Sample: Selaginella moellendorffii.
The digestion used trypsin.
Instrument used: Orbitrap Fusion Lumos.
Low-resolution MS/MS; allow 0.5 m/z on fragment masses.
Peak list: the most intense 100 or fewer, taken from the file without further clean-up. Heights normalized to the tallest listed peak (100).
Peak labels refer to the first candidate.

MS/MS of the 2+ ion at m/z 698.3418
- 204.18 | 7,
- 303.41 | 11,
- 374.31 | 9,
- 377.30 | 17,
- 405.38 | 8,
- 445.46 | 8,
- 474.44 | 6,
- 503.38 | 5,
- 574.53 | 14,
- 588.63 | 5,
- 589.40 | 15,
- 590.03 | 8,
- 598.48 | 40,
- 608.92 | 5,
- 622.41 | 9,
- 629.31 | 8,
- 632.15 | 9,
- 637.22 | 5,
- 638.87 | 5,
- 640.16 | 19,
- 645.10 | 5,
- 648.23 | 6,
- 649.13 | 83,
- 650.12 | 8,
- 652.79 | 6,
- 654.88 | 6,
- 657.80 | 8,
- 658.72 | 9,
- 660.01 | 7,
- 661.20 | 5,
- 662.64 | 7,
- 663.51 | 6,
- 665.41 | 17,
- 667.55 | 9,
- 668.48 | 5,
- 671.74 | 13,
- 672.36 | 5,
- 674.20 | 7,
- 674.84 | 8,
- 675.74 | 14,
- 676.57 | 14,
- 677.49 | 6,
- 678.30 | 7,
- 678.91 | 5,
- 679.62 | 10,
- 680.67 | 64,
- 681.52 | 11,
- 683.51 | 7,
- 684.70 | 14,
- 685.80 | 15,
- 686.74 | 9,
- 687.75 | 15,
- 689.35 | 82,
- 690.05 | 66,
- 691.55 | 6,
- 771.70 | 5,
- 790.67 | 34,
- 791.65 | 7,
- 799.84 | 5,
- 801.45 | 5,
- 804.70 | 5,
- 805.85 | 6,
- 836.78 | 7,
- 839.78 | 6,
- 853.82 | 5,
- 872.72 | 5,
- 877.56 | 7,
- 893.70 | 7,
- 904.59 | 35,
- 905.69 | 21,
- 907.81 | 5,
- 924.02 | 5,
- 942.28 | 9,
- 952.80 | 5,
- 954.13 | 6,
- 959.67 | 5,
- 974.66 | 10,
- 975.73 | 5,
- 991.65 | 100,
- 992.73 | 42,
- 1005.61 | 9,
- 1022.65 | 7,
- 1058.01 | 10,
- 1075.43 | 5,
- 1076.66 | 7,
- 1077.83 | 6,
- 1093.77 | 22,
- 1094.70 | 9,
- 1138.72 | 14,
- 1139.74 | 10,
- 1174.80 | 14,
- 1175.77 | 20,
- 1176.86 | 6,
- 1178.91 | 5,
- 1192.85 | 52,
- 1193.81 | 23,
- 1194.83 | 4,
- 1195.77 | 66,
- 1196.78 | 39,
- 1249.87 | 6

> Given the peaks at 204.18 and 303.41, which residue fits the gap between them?
The match is valine (V): gap 99.23, residue mass 99.07.

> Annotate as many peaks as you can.
204.18: y2
303.41: y3
374.31: y4
445.46: y5
574.53: y6
790.67: y8
904.59: y9
991.65: y10
1138.72: y11
1195.77: y12
598.48: y12^2
649.13: y13^2
405.38: b4
1022.65: b10
1093.77: b11
1192.85: b12
1249.87: b13
974.66: y10-17
640.16: y13-18^2
474.44: b5-18
589.40: b6-17
676.57: b7-17
1005.61: b10-17
1076.66: b11-17
1174.80: b12-18
1175.77: b12-17
689.35: prec-18^2
677.49: b7-17 isotope
791.65: y8 isotope
905.69: y9 isotope
975.73: y10-17 isotope
992.73: y10 isotope
1077.83: b11-17 isotope
1094.70: b11 isotope
1139.74: y11 isotope
1176.86: b12-17 isotope
1193.81: b12 isotope
1196.78: y12 isotope

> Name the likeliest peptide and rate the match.
VTGFSNSEEAAVGK (99%)

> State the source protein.
DJ-1/PfpI domain-containing protein (SELMODRAFT_162626, D8SW04), residues 159 to 172.

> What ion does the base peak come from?
The annotation at m/z 991.65 is y10, which stands for the last 10 residues (SNSEEAAVGK), charge 1+.

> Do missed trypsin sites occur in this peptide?
Zero missed sites.